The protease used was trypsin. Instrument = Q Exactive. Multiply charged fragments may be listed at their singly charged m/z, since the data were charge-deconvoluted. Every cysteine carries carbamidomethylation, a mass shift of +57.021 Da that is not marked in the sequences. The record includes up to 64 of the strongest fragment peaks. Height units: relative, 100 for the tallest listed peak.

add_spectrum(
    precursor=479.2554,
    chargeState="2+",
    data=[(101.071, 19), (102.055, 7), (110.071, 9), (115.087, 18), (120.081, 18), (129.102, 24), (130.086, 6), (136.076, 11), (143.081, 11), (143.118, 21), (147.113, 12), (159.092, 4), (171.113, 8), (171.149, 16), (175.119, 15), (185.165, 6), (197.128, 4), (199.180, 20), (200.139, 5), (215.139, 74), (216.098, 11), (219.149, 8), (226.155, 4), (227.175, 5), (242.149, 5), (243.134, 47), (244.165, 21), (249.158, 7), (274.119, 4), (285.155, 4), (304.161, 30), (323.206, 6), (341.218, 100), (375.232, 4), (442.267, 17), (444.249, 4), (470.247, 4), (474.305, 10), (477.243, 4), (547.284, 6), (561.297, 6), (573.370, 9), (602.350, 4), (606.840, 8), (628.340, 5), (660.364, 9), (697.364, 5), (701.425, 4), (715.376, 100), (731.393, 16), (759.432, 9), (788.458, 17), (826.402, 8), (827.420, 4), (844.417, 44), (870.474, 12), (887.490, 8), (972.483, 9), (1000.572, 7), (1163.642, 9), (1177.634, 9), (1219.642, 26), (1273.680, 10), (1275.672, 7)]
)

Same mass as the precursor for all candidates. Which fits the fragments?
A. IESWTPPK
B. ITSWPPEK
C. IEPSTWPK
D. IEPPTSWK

Choice A (IESWTPPK).

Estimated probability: 0.99
Assignments: [(147.113, "y(1)"), (244.165, "y(2)"), (341.218, "y(3)"), (442.267, "y(4)"), (628.340, "y(5)"), (715.376, "y(6)"), (844.417, "y(7)"), (243.134, "b(2)"), (129.102, "y(1)-18"), (130.086, "y(1)-17"), (226.155, "y(2)-18"), (323.206, "y(3)-18"), (697.364, "y(6)-18"), (826.402, "y(7)-18"), (215.139, "a(2)"), (470.247, "precursor-18^2"), (274.119, "SW internal"), (102.055, "immonium E"), (159.092, "immonium W")]